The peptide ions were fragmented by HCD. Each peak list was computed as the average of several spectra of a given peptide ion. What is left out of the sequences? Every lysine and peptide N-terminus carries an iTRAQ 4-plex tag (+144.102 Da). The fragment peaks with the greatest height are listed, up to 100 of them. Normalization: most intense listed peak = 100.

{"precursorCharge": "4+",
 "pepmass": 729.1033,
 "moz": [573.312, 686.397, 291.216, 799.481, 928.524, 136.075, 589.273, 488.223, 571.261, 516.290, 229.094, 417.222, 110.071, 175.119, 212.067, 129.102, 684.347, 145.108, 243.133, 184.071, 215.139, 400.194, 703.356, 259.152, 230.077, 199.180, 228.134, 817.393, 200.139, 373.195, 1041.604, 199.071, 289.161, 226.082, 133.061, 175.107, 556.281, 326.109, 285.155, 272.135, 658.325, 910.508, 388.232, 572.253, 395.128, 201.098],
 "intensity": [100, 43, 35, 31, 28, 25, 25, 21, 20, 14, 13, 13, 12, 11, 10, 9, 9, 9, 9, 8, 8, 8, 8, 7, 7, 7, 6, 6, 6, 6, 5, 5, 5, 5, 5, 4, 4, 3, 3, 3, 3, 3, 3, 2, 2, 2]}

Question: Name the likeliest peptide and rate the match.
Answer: NNDTINNNNNSNNNGNIELIGVQNR (almost certain)

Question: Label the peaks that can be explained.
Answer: 145.108 = cleaved tag | 175.119 = y_1 | 200.139 = int. IN-CO | 201.098 = int. NN-CO | 215.139 = int. TI | 228.134 = int. IN | 229.094 = int. NN | 230.077 = int. ND | 243.133 = int. IE | 259.152 = b_1 | 272.135 = y_2-NH3 | 285.155 = int. GNI | 289.161 = y_2 | 373.195 = b_2 | 400.194 = y_3-NH3 | 417.222 = y_3 | 488.223 = b_3 | 516.290 = y_4 | 556.281 = y_5-NH3 | 571.261 = b_4-H2O | 573.312 = y_5 | 589.273 = b_4 | 684.347 = b_5-H2O | 686.397 = y_6 | 799.481 = y_7 | 910.508 = y_8-H2O | 928.524 = y_8 | 1041.604 = y_9